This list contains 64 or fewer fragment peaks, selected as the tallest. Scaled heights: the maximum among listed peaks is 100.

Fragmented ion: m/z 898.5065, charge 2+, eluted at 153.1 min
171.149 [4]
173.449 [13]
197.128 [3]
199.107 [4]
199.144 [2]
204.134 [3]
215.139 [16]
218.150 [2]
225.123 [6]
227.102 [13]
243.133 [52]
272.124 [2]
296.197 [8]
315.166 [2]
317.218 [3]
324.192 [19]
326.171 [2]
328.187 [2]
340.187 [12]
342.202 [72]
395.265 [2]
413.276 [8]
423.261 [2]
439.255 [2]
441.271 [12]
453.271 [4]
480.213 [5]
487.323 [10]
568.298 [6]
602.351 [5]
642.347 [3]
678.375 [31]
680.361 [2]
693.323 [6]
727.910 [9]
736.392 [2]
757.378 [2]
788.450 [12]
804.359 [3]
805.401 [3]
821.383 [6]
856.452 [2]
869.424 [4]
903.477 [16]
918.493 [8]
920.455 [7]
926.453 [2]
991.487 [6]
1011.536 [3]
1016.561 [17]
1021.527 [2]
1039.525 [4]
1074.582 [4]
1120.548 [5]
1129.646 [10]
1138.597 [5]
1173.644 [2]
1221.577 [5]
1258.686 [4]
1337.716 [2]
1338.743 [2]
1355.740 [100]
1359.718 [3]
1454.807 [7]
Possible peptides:
1) ELVVPEIIDSVDGLVAK	very high, 99%
PTMs: none | Mass error: +0.3 ppm | Bond coverage: 12 of 16 | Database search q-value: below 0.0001 | Taxon: [Clostridium] asparagiforme | Observed mass: 1794.998 Da
Peaks accounted for: 171.15 -> internal VV-CO, 197.13 -> internal VP, 199.11 -> internal PE-CO, 199.14 -> internal VV, 215.14 -> a2, 218.15 -> y2, 225.12 -> b2-H2O, 227.10 -> internal PE, 243.13 -> b2, 272.12 -> internal VDG, 296.20 -> internal VVP, 317.22 -> y3, 324.19 -> b3-H2O, 326.17 -> internal VPE, 340.19 -> internal PEI, 342.20 -> b3, 413.28 -> y4-NH3, 423.26 -> b4-H2O, 439.26 -> internal VPEI, 441.27 -> b4, 453.27 -> internal PEII, 487.32 -> y5, 568.30 -> internal PEIID, 602.35 -> y6, 678.38 -> y13++, 727.91 -> y14++, 788.45 -> y8, 903.48 -> y9, 1016.56 -> y10, 1129.65 -> y11, 1258.69 -> y12, 1355.74 -> y13, 1454.81 -> y14
Probable co-eluting peptide: KVGEDIYIVGVDALTEAVQNVM(ox)EGK [z=3] - 204.13 -> y2, 480.21 -> y4, 642.35 -> b6, 693.32 -> y6, 821.38 -> y7, 918.49 -> b8, 920.46 -> y8, 991.49 -> y9, 1074.58 -> b10, 1173.64 -> b11, 1221.58 -> y11, 1359.72 -> b13

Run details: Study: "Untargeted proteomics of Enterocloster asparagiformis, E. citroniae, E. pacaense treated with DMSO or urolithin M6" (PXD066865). Experimental condition: material: cell lysate; treatment: vehicle (DMSO); time: 4 h. Peptides were generated by digestion with trypsin. The data come from Orbitrap Fusion.